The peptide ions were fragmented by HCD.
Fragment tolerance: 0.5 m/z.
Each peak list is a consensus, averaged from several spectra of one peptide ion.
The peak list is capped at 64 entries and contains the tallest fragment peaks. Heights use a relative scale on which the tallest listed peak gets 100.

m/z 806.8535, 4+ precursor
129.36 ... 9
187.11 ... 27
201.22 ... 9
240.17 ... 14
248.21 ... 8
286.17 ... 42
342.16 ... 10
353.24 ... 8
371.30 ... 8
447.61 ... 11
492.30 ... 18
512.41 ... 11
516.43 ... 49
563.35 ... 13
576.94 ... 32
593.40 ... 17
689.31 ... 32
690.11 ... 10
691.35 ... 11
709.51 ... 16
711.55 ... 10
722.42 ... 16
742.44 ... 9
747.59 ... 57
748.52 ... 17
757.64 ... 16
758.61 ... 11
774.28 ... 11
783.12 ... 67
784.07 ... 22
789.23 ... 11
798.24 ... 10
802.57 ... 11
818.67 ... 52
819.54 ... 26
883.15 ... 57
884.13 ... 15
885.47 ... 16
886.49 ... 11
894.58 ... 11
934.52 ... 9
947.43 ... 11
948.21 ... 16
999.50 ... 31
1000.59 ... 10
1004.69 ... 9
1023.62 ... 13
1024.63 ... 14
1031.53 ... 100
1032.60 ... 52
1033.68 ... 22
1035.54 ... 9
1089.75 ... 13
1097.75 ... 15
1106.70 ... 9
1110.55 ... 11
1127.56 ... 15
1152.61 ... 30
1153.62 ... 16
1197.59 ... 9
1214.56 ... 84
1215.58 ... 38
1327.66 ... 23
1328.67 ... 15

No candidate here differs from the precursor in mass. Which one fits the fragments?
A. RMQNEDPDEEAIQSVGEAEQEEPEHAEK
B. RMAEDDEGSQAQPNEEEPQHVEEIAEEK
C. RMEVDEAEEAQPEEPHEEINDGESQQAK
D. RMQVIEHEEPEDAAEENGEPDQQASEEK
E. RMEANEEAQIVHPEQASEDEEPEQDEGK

D fits best. Counting the matched b and y ions gives 3 for A, 4 for B, 11 for C, 25 for D and 6 for E.

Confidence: almost certain
Fragment assignments: y4 492.30, y5 563.35, y6 691.35, y8 934.52, y9 1031.53, y9(2+) 516.43, b7 894.58, b8(2+) 512.41, b9 1152.61, b9(2+) 576.94, b12(2+) 747.59, b13(2+) 783.12, b14(2+) 818.67, b15(2+) 883.15, b16(2+) 947.43, b17(2+) 1004.69, b18(3+) 689.31, b19(2+) 1097.75, b8 or y27(3+) 1023.62, parent-H2O(4+) 802.57, y9+i 1032.60, b9+i 1153.62